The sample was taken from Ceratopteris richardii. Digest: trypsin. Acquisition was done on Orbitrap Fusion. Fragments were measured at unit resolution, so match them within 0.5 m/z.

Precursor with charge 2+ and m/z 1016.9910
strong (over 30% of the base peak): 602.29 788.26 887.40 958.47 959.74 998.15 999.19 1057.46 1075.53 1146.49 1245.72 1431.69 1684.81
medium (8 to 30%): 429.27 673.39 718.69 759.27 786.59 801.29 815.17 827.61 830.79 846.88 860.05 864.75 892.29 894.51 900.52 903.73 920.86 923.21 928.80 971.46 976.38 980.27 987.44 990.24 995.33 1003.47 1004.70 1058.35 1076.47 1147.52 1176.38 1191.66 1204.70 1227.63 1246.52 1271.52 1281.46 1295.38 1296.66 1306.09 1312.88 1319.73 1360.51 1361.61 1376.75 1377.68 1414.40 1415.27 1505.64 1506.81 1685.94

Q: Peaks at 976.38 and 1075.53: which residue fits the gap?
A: Subtraction gives 99.15, which matches the residue mass of valine (V) (99.07).

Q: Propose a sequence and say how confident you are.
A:
1) ADELVEGDFVAVDAPGVSDK (confidence 0.99)

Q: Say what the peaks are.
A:
| m/z | ion |
|---|---|
| 429.27 | b4 |
| 602.29 | y6 |
| 673.39 | y7 |
| 788.26 | y8 |
| 801.29 | a8 |
| 887.40 | y9 |
| 958.47 | y10 |
| 976.38 | b9 |
| 1057.46 | y11 |
| 1058.35 | y11 isotope |
| 1075.53 | b10 |
| 1076.47 | b10 isotope |
| 1146.49 | b11 |
| 1147.52 | b11 isotope |
| 1204.70 | y12 |
| 1227.63 | b12-H2O |
| 1245.72 | b12 |
| 1246.52 | b12 isotope |
| 1319.73 | y13 |
| 1360.51 | b13 |
| 1361.61 | b13 isotope |
| 1376.75 | y14 |
| 1377.68 | y14 isotope |
| 1431.69 | b14 |
| 1505.64 | y15 |
| 1684.81 | b17 |
| 1685.94 | b17 isotope |

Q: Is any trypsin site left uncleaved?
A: No missed sites.

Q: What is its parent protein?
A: Zeaxanthin epoxidase, chloroplastic (KP509_11G061100, A0A8T2TTH3), residues 596 to 615.

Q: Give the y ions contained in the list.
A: y6, y7, y8, y9, y10, y11, y12, y13, y14 and y15.

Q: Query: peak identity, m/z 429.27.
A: The identity of the m/z 429.27 peak is b4: the first 4 residues (ADEL), charge 1+.